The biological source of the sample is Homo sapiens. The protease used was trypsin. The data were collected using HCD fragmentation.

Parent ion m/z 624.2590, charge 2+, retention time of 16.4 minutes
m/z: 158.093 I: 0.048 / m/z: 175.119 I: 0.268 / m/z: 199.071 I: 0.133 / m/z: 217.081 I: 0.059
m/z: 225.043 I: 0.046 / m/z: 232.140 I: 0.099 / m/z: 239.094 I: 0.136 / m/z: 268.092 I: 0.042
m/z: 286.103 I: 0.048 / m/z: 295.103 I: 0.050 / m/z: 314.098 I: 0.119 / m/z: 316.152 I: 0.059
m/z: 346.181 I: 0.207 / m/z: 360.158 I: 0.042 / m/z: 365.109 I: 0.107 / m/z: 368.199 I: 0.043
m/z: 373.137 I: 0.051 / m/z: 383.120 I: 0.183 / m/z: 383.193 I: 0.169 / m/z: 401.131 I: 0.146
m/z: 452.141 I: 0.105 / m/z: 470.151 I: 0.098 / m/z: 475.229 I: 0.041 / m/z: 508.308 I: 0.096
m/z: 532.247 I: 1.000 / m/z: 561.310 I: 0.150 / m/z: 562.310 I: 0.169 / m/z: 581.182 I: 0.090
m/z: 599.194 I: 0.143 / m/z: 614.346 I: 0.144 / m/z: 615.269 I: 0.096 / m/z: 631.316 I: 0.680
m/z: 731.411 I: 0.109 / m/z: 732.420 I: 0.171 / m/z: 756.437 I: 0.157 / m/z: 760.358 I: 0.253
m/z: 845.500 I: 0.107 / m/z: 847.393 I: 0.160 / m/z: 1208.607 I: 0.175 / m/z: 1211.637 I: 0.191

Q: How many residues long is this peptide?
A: 12 amino acid residues.

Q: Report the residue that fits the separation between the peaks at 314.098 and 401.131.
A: The separation is 87.033, consistent with serine (S) at residue mass 87.032.

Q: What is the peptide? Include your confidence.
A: [Gln->pyro-Glu]-QDSSSEVGENGR [0.99]

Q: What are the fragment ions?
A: {"y5": 532.247, "y6": 631.316, "y1": 175.119, "y7": 760.358, "y3": 346.181, "b4-H2O": 383.120, "y8": 847.393, "b4": 401.131, "b6-H2O": 599.194, "a2": 199.071, "b3": 314.098, "y2": 232.140, "b5-H2O": 470.151, "int(SE)": 217.081, "int(SEV)": 316.152, "a4": 373.137, "a3": 286.103, "y1-NH3": 158.093, "y4": 475.229}

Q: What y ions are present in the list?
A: y1, y2, y3, y4, y5, y6, y7 and y8.

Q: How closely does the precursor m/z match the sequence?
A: With a calculated m/z of 624.2604, the error comes to -2.2 ppm.